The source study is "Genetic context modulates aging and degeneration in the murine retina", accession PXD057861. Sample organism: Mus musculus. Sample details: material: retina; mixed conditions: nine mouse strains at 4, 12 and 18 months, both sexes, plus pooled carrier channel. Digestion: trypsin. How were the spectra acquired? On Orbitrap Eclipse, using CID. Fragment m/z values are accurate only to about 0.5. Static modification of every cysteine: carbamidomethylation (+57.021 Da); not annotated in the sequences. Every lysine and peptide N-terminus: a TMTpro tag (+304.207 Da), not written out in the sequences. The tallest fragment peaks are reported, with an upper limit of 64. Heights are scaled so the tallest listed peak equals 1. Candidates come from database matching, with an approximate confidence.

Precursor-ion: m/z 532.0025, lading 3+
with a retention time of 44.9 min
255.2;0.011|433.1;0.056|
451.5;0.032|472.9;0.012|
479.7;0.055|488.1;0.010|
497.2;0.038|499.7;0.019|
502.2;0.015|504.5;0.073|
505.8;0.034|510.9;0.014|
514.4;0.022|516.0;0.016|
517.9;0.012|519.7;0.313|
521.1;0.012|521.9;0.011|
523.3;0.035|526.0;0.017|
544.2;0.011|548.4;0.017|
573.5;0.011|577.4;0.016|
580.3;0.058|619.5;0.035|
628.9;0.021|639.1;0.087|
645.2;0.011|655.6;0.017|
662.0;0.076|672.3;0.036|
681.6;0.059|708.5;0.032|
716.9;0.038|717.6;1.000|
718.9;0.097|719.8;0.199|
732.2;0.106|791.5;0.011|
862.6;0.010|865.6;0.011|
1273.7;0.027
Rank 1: GSVAIASKPR
Reliability: 0.90
Lower-ranked matches: none found
Calculated monoisotopic mass: 1592.9859 Da | Mass error: -0.2 ppm | Matched intensity: 8% | Protein: Succinyl-CoA:3-ketoacid coenzyme A transferase 1, mitochondrial (Oxct1, Q9D0K2) | Location: 178-187 | Organism: Mus musculus | Neutral mass: 1592.986 Da | Specificity: one end was not made by the enzyme
Annotated peaks: y5 862.6; b4 619.5; b5 732.2; b8^2 662.0